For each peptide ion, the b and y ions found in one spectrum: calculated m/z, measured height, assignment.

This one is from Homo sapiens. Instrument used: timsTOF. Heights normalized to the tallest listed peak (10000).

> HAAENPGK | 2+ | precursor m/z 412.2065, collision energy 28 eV
209.103/1676 [b2]
280.140/2942 [b3]
301.187/5381 [y3]
409.183/6206 [b4]
415.230/2354 [y4]
523.226/10000 [b5]
544.273/2118 [y5]
615.310/4119 [y6]
677.300/1265 [b7]
686.347/1294 [y7]

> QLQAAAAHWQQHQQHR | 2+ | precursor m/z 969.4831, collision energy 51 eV
242.150/5107 [b2]
441.246/4160 [b4]
512.283/1825 [b5]
568.295/2335 [y4]
583.320/10000 [b6]
654.357/4890 [b7]
705.354/3430 [y5]
791.416/3577 [b8]
833.413/4526 [y6]
961.471/7373 [y7]
977.495/7666 [b9]
1105.554/3650 [b10]
1147.550/2700 [y8]
1284.609/4233 [y9]
1426.684/2043 [y11]
1497.721/3577 [y12]
1498.730/3066 [b13]

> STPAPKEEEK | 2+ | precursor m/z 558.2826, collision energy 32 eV
276.155/3333 [y2]
286.140/4265 [b3]
405.198/5342 [y3]
454.230/10000 [b5]
582.325/2942 [b6]
662.336/9561 [y5]
711.367/4656 [b7]
759.388/3088 [y6]
840.410/3040 [b8]
969.452/2009 [b9]

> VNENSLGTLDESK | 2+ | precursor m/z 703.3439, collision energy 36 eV
343.161/8296 [b3]
478.214/5259 [y4]
591.298/3333 [y5]
692.346/3037 [y6]
714.342/3704 [b7]
749.368/8521 [y7]
862.452/10000 [y8]
1043.500/2296 [b10]
1063.527/6074 [y10]

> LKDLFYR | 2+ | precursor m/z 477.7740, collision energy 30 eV
338.182/1582 [y2]
357.213/1216 [b3]
470.297/1533 [b4]
485.251/1338 [y3]
598.335/2068 [y4]
713.362/10000 [y5]
841.457/2749 [y6]

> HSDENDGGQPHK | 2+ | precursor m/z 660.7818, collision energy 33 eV
225.098/10000 [b2]
340.125/9492 [b3]
698.238/1526 [b6]
852.396/7964 [y8]
981.438/8813 [y9]
1183.497/7798 [y11]

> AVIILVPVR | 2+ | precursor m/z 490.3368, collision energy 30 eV
175.119/8569 [y1]
284.197/2245 [b3]
371.240/9590 [y3]
397.281/8164 [b4]
470.309/10000 [y4]
583.393/8569 [y5]
696.477/7144 [y6]
809.561/6431 [y7]

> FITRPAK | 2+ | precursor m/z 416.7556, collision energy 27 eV
261.160/1059 [b2]
315.203/1159 [y3]
471.304/815 [y4]
518.309/1488 [b4]
572.352/10000 [y5]
685.436/2502 [y6]
686.398/787 [b6]

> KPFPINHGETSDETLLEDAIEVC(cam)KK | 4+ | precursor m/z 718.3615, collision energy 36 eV
275.208/3057 [y2]
373.223/2739 [b3]
388.720/4167 [y6++]
424.239/6431 [y7++]
435.238/1508 [y3]
446.245/2937 [b8++]
470.276/1865 [b4]
481.752/2778 [y8++]
510.767/2024 [b9++]
534.307/7065 [y4]
546.274/2262 [y9++]
561.291/1945 [b10++]
583.360/3057 [b5]
602.816/6509 [y10++]
604.807/1746 [b11++]
659.358/4919 [y11++]
662.320/4126 [b12++]
663.349/7021 [y5]
697.403/357 [b6]
726.841/5435 [b13++]
776.433/2421 [y6]
777.365/4802 [b14++]
833.907/3809 [b15++]
834.462/1707 [b7]
847.471/1825 [y7]
890.449/10000 [b16++]
891.484/2222 [b8]
962.498/1469 [y8]
990.478/2817 [y17++]
1012.484/2262 [b18++]
1018.988/3533 [y18++]
1020.526/1786 [b9]
1048.003/3572 [b19++]
1091.540/4802 [y9]
1204.624/793 [y10]
1208.606/2739 [b11]
1218.600/754 [b22++]

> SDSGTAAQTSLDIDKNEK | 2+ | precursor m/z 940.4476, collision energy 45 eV
203.066/9917 [b2]
347.120/4153 [b4]
390.198/10000 [y3]
448.167/6357 [b5]
518.293/6440 [y4]
590.242/6016 [b7]
633.320/3813 [y5]
718.300/8643 [b8]
746.404/5171 [y6]
819.348/5000 [b9]
1019.464/5337 [b11]
1061.547/5000 [y9]
1162.595/4067 [y10]
1361.691/2627 [y12]

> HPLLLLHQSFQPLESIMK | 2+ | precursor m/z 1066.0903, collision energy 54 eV
235.119/9712 [b2]
348.203/7212 [b3]
391.237/2115 [y3]
478.269/10000 [y4]
574.371/9424 [b5]
607.312/4807 [y5]
687.455/8174 [b6]
817.449/5962 [y7]
824.514/4424 [b7]
952.573/5000 [b8]
1557.809/5098 [y13]
1653.911/2115 [b14]